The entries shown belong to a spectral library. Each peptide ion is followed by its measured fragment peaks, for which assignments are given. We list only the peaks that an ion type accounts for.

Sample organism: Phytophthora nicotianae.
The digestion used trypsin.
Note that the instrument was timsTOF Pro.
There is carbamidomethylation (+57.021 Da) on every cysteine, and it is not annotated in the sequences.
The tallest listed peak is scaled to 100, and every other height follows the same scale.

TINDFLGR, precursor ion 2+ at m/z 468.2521
<peaks>
[345.229, 1] <y3>
[492.295, 10] <y4>
[607.325, 12] <y5>
[704.337, 8] <y6-17>
[721.365, 100] <y6>
[817.424, 2] <y7-17>
[834.447, 4] <y7>
</peaks>
Conf.: 0.99

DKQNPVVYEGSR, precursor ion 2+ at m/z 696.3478
<peaks>
[372.191, 2] <b3>
[469.210, 1] <b4-17>
[486.233, 2] <b4>
[566.274, 1] <y10-17^2>
[611.287, 3] <y5>
[687.347, 1] <precursor-18^2>
[710.350, 3] <y6>
[781.426, 1] <b7>
[809.411, 3] <y7>
[906.472, 15] <y8>
[1020.517, 6] <y9>
[1148.577, 3] <y10>
[1276.665, 4] <y11>
[1391.698, 100] <precursor>
</peaks>
Conf.: 0.99